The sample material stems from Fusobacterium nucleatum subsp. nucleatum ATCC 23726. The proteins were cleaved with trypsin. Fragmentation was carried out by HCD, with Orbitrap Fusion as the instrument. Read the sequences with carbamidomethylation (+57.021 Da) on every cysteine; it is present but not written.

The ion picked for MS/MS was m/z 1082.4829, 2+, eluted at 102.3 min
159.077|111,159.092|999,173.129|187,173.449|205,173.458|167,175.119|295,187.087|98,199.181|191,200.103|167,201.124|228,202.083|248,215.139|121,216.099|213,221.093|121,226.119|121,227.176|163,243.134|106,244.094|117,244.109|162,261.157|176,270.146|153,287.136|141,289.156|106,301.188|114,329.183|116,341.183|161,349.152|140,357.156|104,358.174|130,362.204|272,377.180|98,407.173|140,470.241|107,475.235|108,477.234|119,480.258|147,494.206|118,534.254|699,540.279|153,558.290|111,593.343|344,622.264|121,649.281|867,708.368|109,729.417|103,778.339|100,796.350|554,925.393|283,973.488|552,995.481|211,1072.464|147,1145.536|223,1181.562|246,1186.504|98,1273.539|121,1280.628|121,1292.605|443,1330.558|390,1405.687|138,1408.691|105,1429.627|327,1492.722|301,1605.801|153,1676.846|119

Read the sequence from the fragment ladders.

A neutral mass of 2162.951 Da follows from the precursor at m/z 1082.4829 with charge 2+.

Start at 19.018 (water plus a proton) and follow the y series from the C-terminus:
y2 261.157: +242.139 = tentatively E + L/I, or K + N, order unknown
y3 362.204: +101.047 = T
y4 477.234: +115.030 = D
y5 534.254: +57.020 = G
y6 649.281: +115.027 = possibly D
y7 796.350: +147.069 = F
y8 925.393: +129.043 = E
y9 1072.464: +147.071 = F
y10 1186.504: +114.040 = N
y11 1273.539: +87.035 = S
y12 1330.558: +57.019 = G
y13 1429.627: +99.069 = V
The whole peptide (MH+) lies 734.33 above the last y ion, matching a gap (residues unknown)

In the b series, reading runs from the N-terminus and begins at a proton (1.007):
b2 221.093: +220.086 = tentatively G + Y, order unknown
b3 407.173: +186.080 = W
b4 494.206: +87.033 = S
b 622.264: +128.058 = tentatively Q, or A + G, order unknown

b 622.264 plus y 1429.627 differs from the neutral mass plus two protons by 113.07 = L/I

Reading, N- to C-terminus: {220.086}WS{128.058}LVGSNFEF{115.027}GDT{242.139} (unresolved stretches are given as masses). Mass does not tell L from I, so L stands for either.

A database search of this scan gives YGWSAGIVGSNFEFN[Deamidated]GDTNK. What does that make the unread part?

- YG: calculated 220.085, observed 220.086
- AG: calculated 128.059, observed 128.058
- N[Deamidated]: calculated 115.027, observed 115.027
- NK: calculated 242.138, observed 242.139
Peptide mass: 2162.955 Da (calculated).

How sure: very high, 99%
Matched peaks: {"159.08": "int(SA)", "159.09": "Imm-W", "202.08": "int(SN)", "216.10": "int(TN)", "221.09": "b2", "244.11": "int(GW)", "261.16": "y2", "329.18": "int(SAGI)", "349.15": "int(SNF)", "358.17": "int(VGSN)", "362.20": "y3", "407.17": "b3", "477.23": "y4", "494.21": "b4", "534.25": "y5", "622.26": "b6", "649.28": "y6", "778.34": "y7-18", "796.35": "y7", "925.39": "y8", "1072.46": "y9", "1186.50": "y10", "1273.54": "y11", "1330.56": "y12", "1429.63": "y13"}